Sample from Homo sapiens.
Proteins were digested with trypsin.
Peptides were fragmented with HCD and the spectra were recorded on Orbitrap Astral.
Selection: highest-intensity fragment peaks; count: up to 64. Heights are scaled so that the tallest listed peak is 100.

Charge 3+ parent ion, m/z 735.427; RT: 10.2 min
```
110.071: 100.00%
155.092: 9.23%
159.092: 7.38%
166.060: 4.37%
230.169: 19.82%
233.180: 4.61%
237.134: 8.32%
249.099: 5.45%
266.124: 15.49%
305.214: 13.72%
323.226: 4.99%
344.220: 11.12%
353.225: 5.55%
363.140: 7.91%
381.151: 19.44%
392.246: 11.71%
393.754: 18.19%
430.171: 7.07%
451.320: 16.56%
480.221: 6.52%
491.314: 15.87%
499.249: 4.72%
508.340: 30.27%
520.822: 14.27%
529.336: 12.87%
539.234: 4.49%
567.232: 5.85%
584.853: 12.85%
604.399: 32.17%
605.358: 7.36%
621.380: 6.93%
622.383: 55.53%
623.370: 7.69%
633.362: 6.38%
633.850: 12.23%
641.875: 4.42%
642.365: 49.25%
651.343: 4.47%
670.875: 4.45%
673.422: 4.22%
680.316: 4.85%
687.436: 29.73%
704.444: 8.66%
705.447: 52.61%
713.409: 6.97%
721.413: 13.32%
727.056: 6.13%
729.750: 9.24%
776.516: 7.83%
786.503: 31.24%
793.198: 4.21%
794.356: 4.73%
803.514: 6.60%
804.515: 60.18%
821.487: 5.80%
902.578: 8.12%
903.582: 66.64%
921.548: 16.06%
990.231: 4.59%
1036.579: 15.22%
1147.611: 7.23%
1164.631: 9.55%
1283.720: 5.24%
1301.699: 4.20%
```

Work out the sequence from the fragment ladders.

Since the precursor at m/z 735.427 has charge 3+, its neutral mass is 2203.259 Da.

y series, C-terminal residue first, counted from water plus a proton (19.018):
y1 451.320: +432.302 = K(+304.21)
y2 508.340: +57.020 = G
y3 622.383: +114.043 = N
y5 921.548: +299.165 = a gap that fits L/I + W (order open)
y6 1036.579: +115.031 = D
y7 1164.631: +128.052 = Q
y8 1301.699: +137.068 = H
Last y ion to whole peptide (MH+): 902.57 = residues not identified by this step

The b ions, taken from the N-terminus, build up from a proton (1.007):
b1 392.246: +391.239 = S with the terminal +304.21
b2 491.314: +99.068 = V
b3 604.399: +113.085 = L/I
b4 705.447: +101.048 = T
b5 804.515: +99.068 = V
b6 903.582: +99.067 = V
b 1283.720: +380.138 = residues not identified by this step

That gives [+304.2071]-SVLTVVHQD<gap 299.165>NGK[+304.2071]; these steps do not settle the rest. L = Leu or Ile.

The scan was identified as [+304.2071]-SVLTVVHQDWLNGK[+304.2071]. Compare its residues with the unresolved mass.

299.165: WL, 299.163 by calculation
The peptide's calculated mass is 2203.261 Da.

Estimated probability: 0.99
Annotated peaks: 110.071 -> imm(H), 903.582 -> b6, 804.515 -> b5, 622.383 -> y3, 705.447 -> b4, 642.365 -> b9^2, 604.399 -> b3, 786.503 -> b5-H2O, 508.340 -> y2, 687.436 -> b4-H2O, 381.151 -> int(HQD), 451.320 -> y1, 921.548 -> y5, 491.314 -> b2, 266.124 -> int(HQ), 1036.579 -> y6, 520.822 -> b7^2, 305.214 -> cleaved tag, 584.853 -> b8^2, 633.850 -> b9-NH3^2, 392.246 -> b1, 1164.631 -> y7, 729.750 -> prec-NH3^3, 237.134 -> int(VH), 776.516 -> a5, 159.092 -> imm(W), 605.358 -> y3-NH3, 1147.611 -> y7-NH3, 430.171 -> int(QDW), 480.221 -> int(VHQD), 633.362 -> b9-H2O^2, 567.232 -> int(HQDW), 1283.720 -> b9, 651.343 -> y8^2, 1301.699 -> y8